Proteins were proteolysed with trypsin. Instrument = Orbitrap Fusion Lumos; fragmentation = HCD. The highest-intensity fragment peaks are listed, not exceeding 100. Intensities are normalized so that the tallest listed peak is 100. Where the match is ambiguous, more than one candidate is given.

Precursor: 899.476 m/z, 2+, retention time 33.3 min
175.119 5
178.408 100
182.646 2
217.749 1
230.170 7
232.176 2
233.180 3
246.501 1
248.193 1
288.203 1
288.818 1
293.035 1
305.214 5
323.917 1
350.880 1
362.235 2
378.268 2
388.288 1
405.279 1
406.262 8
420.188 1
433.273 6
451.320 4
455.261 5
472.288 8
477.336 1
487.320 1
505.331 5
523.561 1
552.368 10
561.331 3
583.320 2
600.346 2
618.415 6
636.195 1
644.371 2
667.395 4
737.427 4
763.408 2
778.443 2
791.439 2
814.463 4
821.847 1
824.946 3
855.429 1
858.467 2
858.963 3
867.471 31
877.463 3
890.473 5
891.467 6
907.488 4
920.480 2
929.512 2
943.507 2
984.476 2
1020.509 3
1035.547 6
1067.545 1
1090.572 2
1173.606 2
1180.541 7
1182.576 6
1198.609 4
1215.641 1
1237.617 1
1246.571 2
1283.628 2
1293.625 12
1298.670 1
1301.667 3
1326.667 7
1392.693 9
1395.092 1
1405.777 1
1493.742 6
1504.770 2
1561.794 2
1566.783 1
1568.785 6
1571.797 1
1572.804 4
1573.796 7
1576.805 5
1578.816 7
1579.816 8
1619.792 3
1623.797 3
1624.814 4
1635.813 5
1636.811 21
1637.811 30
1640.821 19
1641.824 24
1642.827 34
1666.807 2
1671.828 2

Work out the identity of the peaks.
175.12 → y1
288.20 → y2
305.21 → cleaved tag
378.27 → a1
406.26 → b1
420.19 → internal QYQ
455.26 → y4-NH3
472.29 → y4
477.34 → a2
487.32 → b2-H2O
505.33 → b2
583.32 → y5-NH3
600.35 → y5
618.42 → b3
763.41 → y6
778.44 → b4
890.47 → prec-H2O^2
891.47 → y7
907.49 → b5
1020.51 → y8
1035.55 → b6
1180.54 → y9
1198.61 → b7
1293.63 → y10
1298.67 → a8
1326.67 → b8
1392.69 → y11

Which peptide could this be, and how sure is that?
(tmtpro)-TVLC(cam)EQYQPSLR
Chance of being right: 0.99

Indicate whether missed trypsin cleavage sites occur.
No missed sites.